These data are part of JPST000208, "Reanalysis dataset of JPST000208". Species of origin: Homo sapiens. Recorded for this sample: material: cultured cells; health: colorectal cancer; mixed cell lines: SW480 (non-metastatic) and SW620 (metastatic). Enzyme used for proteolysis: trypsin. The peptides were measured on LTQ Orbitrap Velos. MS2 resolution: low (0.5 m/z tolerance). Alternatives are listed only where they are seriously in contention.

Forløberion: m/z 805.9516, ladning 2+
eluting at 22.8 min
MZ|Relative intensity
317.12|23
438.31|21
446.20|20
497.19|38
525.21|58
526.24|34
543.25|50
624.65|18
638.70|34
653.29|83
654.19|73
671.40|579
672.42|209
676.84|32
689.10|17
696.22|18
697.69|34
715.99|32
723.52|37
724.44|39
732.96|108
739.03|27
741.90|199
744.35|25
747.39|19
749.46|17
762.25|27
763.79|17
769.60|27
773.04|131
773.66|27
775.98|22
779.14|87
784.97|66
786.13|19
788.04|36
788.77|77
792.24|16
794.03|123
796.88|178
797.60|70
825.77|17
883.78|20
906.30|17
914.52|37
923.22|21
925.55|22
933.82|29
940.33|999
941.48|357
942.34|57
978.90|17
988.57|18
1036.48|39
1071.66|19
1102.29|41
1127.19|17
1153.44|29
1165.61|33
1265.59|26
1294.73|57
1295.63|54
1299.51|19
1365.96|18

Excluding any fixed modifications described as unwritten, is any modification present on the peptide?
No modification to report.

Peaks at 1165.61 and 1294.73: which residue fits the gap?
The peaks are 129.12 apart, matching glutamate (E) with residue mass 129.04.

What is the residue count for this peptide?
The peptide has 14 residues.

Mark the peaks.
y3 +GIK	317.12
y6 +PKE	671.40
b8	940.33
b10 +PK	1165.61
b11 +E	1294.73
b13^2 +GI	732.96
y6-18	653.29
p-18^2	796.88
y6 isotope	672.42
b8 isotope	941.48
b11 isotope	1295.63

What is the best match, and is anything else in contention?
AQINIREDPKEGIK (prob. 0.99)

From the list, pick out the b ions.
b8, b10, b11 and b13.

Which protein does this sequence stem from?
Chromosome-associated kinesin KIF4A (KIF4A, O95239), residues 159 to 172 (other genes whose proteins hold it: 1).

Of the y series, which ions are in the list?
y3 and y6.

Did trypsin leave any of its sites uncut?
2, located after R6 and K10.